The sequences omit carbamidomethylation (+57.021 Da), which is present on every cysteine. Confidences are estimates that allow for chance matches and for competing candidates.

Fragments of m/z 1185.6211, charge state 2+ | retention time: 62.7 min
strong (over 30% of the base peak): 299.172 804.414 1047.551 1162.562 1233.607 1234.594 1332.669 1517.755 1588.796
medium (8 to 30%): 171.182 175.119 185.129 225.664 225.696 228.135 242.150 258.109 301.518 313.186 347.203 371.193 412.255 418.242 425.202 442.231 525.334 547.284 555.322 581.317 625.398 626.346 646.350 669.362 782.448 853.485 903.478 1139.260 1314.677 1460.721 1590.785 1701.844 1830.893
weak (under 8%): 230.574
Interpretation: VQALQELAGQVADGSVSAVEATAR (very strong, 99%)
Monoisotopic mass: 2369.2187 Da
Error: +3.8 ppm
Matched intensity: 83%
Backbone bonds with an ion: 19 of 23
Protein: DNA-binding protein (OGH68_18700, A0ABY6I8H5)
Observed mass: 2369.228 Da
Order taken from the database: V1-Q2, G14-S15, S17-A18, T22-A23
Marked peaks: 175.119 is y1, 347.203 is y3, 418.242 is y4, 547.284 is y5, 646.350 is y6, 804.414 is y8, 903.478 is y9, 1047.551 is y11, 1162.562 is y12, 1233.607 is y13, 1332.669 is y14, 1460.721 is y15, 1517.755 is y16, 1588.796 is y17, 1701.844 is y18, 1830.893 is y19, 228.135 is b2, 299.172 is b3, 412.255 is b4, 669.362 is b6, 782.448 is b7, 853.485 is b8, 1314.677 is y14-H2O, 185.129 is internal AL, 242.150 is internal LQ, 258.109 is internal QE, 313.186 is internal QAL, 371.193 is internal LQE, 442.231 is internal ALQE

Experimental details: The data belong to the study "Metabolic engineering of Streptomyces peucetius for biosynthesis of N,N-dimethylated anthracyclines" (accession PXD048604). Organism: Streptomyces peucetius subsp. caesius. Peptides were produced with trypsin as the protease. Instrument used: Q Exactive HF. Fragmentation used: HCD.